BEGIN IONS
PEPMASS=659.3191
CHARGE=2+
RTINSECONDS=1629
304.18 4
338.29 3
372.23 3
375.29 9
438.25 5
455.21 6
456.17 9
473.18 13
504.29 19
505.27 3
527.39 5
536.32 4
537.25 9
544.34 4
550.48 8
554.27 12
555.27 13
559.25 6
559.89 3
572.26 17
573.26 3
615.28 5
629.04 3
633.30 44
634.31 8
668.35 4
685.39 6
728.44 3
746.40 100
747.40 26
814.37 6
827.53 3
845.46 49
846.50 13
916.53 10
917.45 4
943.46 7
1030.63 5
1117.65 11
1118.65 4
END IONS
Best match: AESNAVLEEAER [high]
Mods: none
Chemical formula: C53H88N16O23
Calculated monoisotopic mass: 1316.6208 Da
Matched intensity: 91%
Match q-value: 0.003
From protein: Lipoprotein (MXAN_5683, Q1D0K2)
Stretches of unproven order: A1-E2, E11-R12
Annotation:
- y2, 304.18
- y3, 375.29
- b5-18, 455.21
- b5-17, 456.17
- b5, 473.18
- y4, 504.29
- y4 isotope, 505.27
- a6, 544.34
- b6-18, 554.27
- b6-17, 555.27
- y10(2+), 559.25
- b6, 572.26
- b6 isotope, 573.26
- y5-18, 615.28
- y5, 633.30
- y5 isotope, 634.31
- b7-17, 668.35
- b7, 685.39
- y6-18, 728.44
- y6, 746.40
- y6 isotope, 747.40
- b8, 814.37
- y7-18, 827.53
- y7, 845.46
- y7 isotope, 846.50
- y8, 916.53
- y8 isotope, 917.45
- b9, 943.46
- y9, 1030.63
- y10, 1117.65
- y10 isotope, 1118.65

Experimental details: The sample: organism: Microcoleus autumnalis (Phormidium autumnale); material: cell envelope. Proteins were subjected to digestion with trypsin. Acquisition details: instrument LTQ Orbitrap Elite, fragmentation CID. Fragment tolerance: 0.5 m/z.